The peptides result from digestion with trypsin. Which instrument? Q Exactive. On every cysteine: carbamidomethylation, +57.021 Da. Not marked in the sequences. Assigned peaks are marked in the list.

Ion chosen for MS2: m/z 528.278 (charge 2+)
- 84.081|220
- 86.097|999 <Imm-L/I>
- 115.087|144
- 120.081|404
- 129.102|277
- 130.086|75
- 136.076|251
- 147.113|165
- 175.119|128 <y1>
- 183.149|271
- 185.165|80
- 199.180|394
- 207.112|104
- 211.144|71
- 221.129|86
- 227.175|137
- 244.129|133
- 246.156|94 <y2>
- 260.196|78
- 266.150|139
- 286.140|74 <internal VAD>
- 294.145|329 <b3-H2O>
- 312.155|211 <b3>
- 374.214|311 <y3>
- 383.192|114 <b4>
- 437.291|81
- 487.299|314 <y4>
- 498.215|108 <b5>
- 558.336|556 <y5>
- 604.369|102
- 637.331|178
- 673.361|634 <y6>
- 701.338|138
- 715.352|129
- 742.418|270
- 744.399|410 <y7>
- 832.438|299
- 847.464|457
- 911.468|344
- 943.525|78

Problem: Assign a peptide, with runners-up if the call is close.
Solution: [Gln->pyro-Glu]-QTVADAIQAR
Match confidence: high

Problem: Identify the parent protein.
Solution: Ribulose-phosphate 3-epimerase (CAALFM_C700150WA, A0A1D8PQI4), residues 219 to 228.

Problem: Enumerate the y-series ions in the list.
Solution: y1, y2, y3, y4, y5, y6 and y7.

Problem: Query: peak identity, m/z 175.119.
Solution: m/z 175.119: y1, the last residue (R), charge 1+.